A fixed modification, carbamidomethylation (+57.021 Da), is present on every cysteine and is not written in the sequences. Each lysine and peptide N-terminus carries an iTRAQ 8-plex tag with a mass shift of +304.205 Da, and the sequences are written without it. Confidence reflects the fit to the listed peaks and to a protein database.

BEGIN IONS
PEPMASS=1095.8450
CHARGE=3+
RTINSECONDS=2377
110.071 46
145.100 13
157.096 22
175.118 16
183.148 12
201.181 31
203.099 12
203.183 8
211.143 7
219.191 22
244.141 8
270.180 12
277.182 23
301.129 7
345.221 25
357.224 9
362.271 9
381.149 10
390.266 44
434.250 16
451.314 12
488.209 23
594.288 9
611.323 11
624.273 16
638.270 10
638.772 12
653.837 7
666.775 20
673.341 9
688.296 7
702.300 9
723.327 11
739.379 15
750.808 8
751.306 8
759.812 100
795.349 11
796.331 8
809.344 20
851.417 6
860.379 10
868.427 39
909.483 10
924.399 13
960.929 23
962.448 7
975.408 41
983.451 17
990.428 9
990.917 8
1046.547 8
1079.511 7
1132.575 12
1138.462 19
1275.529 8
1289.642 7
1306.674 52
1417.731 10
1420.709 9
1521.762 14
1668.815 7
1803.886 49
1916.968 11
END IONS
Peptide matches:
1. ECEHDYHGADVFTNPILDEQHEGIR	0.99
Mods: only the fixed ones; Formula: C134[13C]7H209N40[15N]O48S; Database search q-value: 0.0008; Protein's organism: Penaeus vannamei; Precursor neutral mass: 3284.513 Da
Peak assignments: 175.118 y1 | 345.221 y3 | 611.323 y5 | 739.379 y6 | 868.427 y7 | 983.451 y8 | 1306.674 y11 | 653.837 y11 2+ | 1420.709 y12 | 1521.762 y13 | 1668.815 y14 | 434.250 b1 | 594.288 b2 | 723.327 b3 | 860.379 b4 | 975.408 b5 | 488.209 b5 2+ | 1138.462 b6 | 1275.529 b7 | 638.270 b7 2+ | 666.775 b8 2+ | 702.300 b9 2+ | 759.812 b10 2+ | 809.344 b11 2+ | 990.428 b14 2+ | 1079.511 y9-NH3 | 1289.642 y11-NH3 | 750.808 b10-H2O 2+ | 924.399 b13-H2O 2+ | 183.148 internal PI-CO | 211.143 internal PI | 301.129 internal YH | 381.149 internal HGAD | 110.071 imm. H | 638.772 b7 2+ M+1 | 751.306 b10-H2O 2+ M+1

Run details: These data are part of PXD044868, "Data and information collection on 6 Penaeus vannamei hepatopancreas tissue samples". The sample is from Penaeus vannamei. Sample conditions: material: hepatopancreas; treatment: white spot syndrome virus infection; time: 12 h post infection. Proteins were subjected to digestion with trypsin. Instrument of acquisition: Q Exactive HF.